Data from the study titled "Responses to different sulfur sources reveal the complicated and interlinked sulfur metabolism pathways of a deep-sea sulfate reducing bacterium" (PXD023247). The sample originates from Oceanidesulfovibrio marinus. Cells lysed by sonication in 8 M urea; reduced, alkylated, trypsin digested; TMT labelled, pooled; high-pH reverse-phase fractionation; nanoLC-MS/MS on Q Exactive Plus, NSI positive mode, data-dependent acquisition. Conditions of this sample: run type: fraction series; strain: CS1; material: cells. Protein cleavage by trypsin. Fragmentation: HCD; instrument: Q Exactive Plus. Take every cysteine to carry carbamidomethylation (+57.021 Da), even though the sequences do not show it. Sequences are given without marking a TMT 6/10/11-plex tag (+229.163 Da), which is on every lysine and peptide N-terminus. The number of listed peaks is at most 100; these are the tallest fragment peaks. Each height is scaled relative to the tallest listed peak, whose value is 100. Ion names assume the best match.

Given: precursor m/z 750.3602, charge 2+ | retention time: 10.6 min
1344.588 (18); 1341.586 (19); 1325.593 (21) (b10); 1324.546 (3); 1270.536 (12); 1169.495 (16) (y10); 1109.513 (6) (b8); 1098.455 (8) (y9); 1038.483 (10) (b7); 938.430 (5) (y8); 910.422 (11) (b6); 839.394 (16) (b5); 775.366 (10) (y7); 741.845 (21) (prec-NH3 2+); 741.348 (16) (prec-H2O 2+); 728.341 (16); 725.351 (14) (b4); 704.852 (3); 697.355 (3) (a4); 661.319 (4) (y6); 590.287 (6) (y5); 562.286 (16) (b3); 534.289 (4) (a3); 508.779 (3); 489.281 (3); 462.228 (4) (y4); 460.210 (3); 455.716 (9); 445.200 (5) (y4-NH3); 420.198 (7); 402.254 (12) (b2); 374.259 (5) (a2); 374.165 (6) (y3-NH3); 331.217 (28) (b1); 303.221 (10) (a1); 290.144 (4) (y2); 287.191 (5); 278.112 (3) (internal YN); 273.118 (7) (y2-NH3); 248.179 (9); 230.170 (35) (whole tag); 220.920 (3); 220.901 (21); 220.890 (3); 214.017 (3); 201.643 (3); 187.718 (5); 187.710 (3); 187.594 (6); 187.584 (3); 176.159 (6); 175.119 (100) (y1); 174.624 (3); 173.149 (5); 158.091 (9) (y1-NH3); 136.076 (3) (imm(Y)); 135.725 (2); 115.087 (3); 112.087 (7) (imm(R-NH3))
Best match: TACYNAQATDR
Match confidence: firm, 99%
Mods: only the fixed ones; Chemical formula: C58[13C]4H99N18[15N]O22S